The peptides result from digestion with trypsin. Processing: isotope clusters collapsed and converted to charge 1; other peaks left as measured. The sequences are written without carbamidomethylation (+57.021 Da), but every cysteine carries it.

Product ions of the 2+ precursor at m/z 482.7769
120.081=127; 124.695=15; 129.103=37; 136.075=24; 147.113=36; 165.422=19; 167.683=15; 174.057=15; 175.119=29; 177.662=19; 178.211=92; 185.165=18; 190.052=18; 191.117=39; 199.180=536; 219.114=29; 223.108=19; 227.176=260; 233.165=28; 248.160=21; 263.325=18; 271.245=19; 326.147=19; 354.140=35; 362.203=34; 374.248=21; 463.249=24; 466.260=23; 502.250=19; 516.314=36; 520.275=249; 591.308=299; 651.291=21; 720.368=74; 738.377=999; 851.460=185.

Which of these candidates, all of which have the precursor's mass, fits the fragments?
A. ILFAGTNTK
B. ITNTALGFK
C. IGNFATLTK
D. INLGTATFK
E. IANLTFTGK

Pick A, ILFAGTNTK. Matched b and y ions per candidate: 10 for A, 2 for B, 3 for C, 3 for D and 2 for E.

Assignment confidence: almost certain
What each peak is: 120.081 -> imm F; 129.103 -> y1-H2O; 147.113 -> y1; 191.117 -> int. FA-CO; 199.180 -> a2; 219.114 -> int. FA; 227.176 -> b2; 248.160 -> y2; 362.203 -> y3; 374.248 -> b3; 463.249 -> y4; 520.275 -> y5; 591.308 -> y6; 720.368 -> y7-H2O; 738.377 -> y7; 851.460 -> y8